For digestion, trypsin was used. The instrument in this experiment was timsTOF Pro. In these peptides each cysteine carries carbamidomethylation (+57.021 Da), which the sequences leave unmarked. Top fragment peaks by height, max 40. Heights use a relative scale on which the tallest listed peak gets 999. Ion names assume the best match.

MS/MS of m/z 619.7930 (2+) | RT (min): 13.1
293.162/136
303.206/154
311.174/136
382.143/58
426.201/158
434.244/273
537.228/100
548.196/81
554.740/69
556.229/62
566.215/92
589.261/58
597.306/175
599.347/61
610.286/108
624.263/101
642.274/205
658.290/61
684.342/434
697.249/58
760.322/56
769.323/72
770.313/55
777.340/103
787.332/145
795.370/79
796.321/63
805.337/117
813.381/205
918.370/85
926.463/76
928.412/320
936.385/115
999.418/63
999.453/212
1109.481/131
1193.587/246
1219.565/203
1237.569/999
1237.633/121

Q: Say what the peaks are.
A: 303.206 (y3) | 434.244 (y4) | 597.306 (y5) | 684.342 (y6) | 813.381 (y7) | 928.412 (y8) | 999.453 (y9) | 311.174 (b3) | 426.201 (b4) | 642.274 (b6) | 805.337 (b7) | 936.385 (b8) | 795.370 (y7-18) | 293.162 (b3-18) | 537.228 (b5-18) | 624.263 (b6-18) | 787.332 (b7-18) | 918.370 (b8-18) | 777.340 (a7) | 382.143 (SYM internal)

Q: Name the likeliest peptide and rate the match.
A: (pyro)-QKADESYMVGK [near certain, 99%]

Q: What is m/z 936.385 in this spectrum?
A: Assignment for m/z 936.385: b8, i.e. the first 8 residues (QKADESYM), charge 1+.

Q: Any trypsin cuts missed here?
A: Uncut after K2; total 1.

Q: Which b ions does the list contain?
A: b3, b4, b6, b7 and b8.

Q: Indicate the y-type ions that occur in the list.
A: y3, y4, y5, y6, y7, y8 and y9.